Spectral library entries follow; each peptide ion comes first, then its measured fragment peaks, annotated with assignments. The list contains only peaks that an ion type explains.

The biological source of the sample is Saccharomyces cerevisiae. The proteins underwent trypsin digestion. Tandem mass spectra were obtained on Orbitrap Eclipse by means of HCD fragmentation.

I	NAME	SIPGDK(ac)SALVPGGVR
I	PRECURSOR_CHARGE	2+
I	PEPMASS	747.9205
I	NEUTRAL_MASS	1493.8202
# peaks
143.118(2%) (imm(K(ac)))
173.129(10%) (a2)
175.120(8%) (y1)
201.124(3%) (b2)
258.146(3%) (internal K(ac)S)
270.109(6%) (internal PGD)
311.172(2%) (internal VPGG)
440.215(18%) (internal PGDK(ac))
468.257(3%) (y5-NH3)
485.285(59%) (y5)
527.248(7%) (internal PGDK(ac)S)
545.306(13%) (b11-H2O^2)
584.353(15%) (y6)
598.285(6%) (internal PGDK(ac)SA)
638.855(6%) (y13-H2O^2)
647.861(100%) (y13^2)
697.437(15%) (y7)
768.474(16%) (y8)
855.506(30%) (y9)
1025.612(7%) (y10)
1140.640(4%) (y11)
1197.660(11%) (y12)
1294.715(15%) (y13)
$$$$
Match confidence: confident

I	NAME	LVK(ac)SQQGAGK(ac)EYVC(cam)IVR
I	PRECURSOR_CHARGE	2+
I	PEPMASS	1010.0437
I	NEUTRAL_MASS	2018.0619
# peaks
175.119(25%) (y1)
185.165(21%) (a2)
213.161(6%) (b2)
216.099(5%) (internal SQ)
230.151(6%) (internal K(ac)S-CO)
240.134(8%) (internal K(ac)S-H2O)
257.125(4%) (internal QQ)
257.161(5%) (y2-NH3)
258.145(19%) (internal K(ac)S)
270.182(8%) (internal VK(ac))
274.188(13%) (y2)
314.147(5%) (internal QQG)
344.157(4%) (internal SQQ)
357.178(4%) (internal GK(ac)E)
357.215(3%) (internal VK(ac)S)
365.256(4%) (b3-H2O)
368.194(9%) (internal K(ac)SQ-H2O)
383.266(41%) (b3)
386.205(12%) (internal K(ac)SQ)
387.272(11%) (y3)
452.287(3%) (b4-H2O)
470.298(8%) (b4)
514.264(8%) (internal K(ac)SQQ)
530.277(3%) (y4-NH3)
547.304(38%) (y4)
598.358(5%) (b5)
646.372(17%) (y5)
809.436(34%) (y6)
938.478(36%) (y7)
1108.583(13%) (y8)
1165.605(62%) (y9)
1236.644(29%) (y10)
1293.665(100%) (y11)
1403.711(7%) (y12-H2O)
1404.703(24%) (y12-NH3)
1421.725(45%) (y12)
1532.760(12%) (y13-NH3)
1549.785(21%) (y13)
1618.808(4%) (y14-H2O)
1619.794(10%) (y14-NH3)
1636.816(62%) (y14)
1806.924(9%) (y15)
$$$$
Match confidence: probable

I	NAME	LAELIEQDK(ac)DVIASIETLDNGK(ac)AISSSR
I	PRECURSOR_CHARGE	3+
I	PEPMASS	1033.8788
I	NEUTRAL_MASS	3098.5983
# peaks
157.134(10%) (a2)
173.129(16%) (internal SI-CO)
175.119(15%) (y1)
185.129(21%) (b2)
201.124(9%) (internal SI)
243.135(13%) (internal EL)
262.152(11%) (y2)
286.141(9%) (internal DK(ac))
314.172(54%) (b3)
349.184(24%) (y3)
399.262(12%) (a4)
401.168(10%) (internal DK(ac)D)
427.256(45%) (b4)
436.216(94%) (y4)
500.238(7%) (internal DK(ac)DV)
529.228(8%) (internal QDK(ac)D)
540.341(27%) (b5)
549.301(33%) (y5)
620.338(43%) (y6)
669.384(13%) (b6)
790.443(11%) (y7)
797.445(12%) (b7)
847.466(41%) (y8)
912.467(8%) (b8)
944.475(8%) (y9-NH3)
961.508(64%) (y9)
1059.515(15%) (y10-NH3)
1076.536(100%) (y10)
1082.575(12%) (b9)
1189.620(35%) (y11)
1197.604(44%) (b10)
1273.642(9%) (y12-NH3)
1278.666(9%) (b11-H2O)
1279.663(11%) (b11-H2O isotope)
1290.669(46%) (y12)
1296.673(38%) (b11)
1401.702(15%) (y13-H2O)
1402.699(18%) (y13-H2O isotope)
1409.755(8%) (b12)
1410.761(8%) (b12 isotope)
1419.713(51%) (y13)
1532.796(9%) (y14)
1602.809(10%) (y15-NH3)
1619.832(19%) (y15)
1620.834(21%) (y15 isotope)
1690.860(15%) (y16)
$$$$
Match confidence: probable